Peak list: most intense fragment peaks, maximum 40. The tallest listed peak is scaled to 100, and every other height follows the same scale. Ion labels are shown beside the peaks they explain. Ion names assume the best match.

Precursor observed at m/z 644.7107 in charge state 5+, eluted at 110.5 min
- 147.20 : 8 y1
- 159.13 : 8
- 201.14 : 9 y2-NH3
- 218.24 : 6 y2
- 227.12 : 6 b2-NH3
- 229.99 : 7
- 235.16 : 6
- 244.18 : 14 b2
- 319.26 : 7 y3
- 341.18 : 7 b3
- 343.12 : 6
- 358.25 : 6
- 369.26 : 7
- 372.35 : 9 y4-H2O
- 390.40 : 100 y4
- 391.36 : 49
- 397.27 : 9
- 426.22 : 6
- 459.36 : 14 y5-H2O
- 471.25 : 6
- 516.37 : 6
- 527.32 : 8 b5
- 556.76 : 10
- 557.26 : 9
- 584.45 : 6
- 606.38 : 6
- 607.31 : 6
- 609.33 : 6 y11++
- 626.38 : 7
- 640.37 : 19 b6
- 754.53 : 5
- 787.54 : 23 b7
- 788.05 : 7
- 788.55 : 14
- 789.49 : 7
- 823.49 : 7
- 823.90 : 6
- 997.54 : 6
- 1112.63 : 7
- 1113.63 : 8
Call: KDPEGLFLQDNIVAEFSVDENGH(cam)MSATAK, probability 20%; KDPEGLFLQDNIVAEFSVDENGHM(cam)SATAK, probability 10%
Observed mass: 3218.517 Da

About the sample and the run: Digest: trypsin. Fragmentation was carried out by HCD. Low-resolution MS/MS; allow 0.5 m/z on fragment masses.